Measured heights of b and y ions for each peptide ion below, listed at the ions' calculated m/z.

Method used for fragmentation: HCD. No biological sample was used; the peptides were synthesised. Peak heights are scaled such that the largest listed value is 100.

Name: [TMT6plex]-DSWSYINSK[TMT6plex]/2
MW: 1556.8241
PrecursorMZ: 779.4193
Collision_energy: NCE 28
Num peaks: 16
345.1971 100 b1
376.2757 32 y1
432.2292 31 b2
463.3078 31 y2
577.3507 49 y3
618.3085 31 b3
690.4348 38 y4
705.3405 31 b4
853.4981 32 y5
868.4039 31 b5
940.5301 35 y6
981.4879 32 b6
1095.5309 10 b7
1126.6094 17 y7
1182.5629 16 b8
1213.6415 42 y8

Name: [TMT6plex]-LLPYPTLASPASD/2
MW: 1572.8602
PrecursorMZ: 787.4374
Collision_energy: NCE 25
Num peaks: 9
221.0768 14 y2
292.1139 7 y3
343.2543 13 b1
389.1667 100 y4
456.3383 43 b2
476.1987 28 y5
547.2358 2 y6
553.3911 2 b3
716.4544 57 b4

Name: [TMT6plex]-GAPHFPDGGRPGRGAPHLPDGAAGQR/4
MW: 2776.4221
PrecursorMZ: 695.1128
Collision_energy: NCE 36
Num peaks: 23
175.1190 15 y1
296.6739 30 b4++
358.2288 15 b2
370.2081 10 b5++
386.1908 5 y8++
455.2816 10 b3
559.2947 40 y6
592.3405 20 b4
609.6542 100 y19+++
611.3199 5 b10++
631.9976 15 b17+++
669.6923 15 b18+++
674.3217 10 y7
680.3475 10 y21+++
739.4089 10 b5
740.3855 30 b20+++
771.3744 50 y8
778.9056 10 y16++
807.4075 15 y24+++
868.4441 10 b25+++
884.4584 10 y9
913.9777 5 y19++
951.4886 35 b7

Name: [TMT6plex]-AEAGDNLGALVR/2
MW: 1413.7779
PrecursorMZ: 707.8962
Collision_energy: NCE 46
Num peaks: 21
175.1190 91 y1
274.1874 12 y2
301.2073 38 b1
387.2714 8 y3
429.2456 3 y8++
430.2499 49 b2
458.3085 8 y4
501.2870 26 b3
515.3300 12 y5
558.3085 19 b4
628.4141 11 y6
673.3354 78 b5
742.4570 55 y7
787.3784 100 b6
857.4839 2 y8
900.4624 13 b7
914.5054 7 y9
957.4839 34 b8
985.5425 14 y10
1028.5210 13 b9
1114.5851 5 y11

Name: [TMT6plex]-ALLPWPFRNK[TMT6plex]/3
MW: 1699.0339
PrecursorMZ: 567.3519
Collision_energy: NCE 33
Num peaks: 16
301.2073 20 b1
323.7135 2 y3++
376.2757 20 y1
414.2914 28 b2
445.7741 14 y5++
490.3187 23 y2
527.3754 100 b3
587.3401 55 y7++
605.8685 13 b8++
624.4282 6 b4
643.8822 20 y8++
662.8900 6 b9++
700.4242 28 y9++
810.5075 32 b5
890.5410 6 y5
1173.6730 8 y7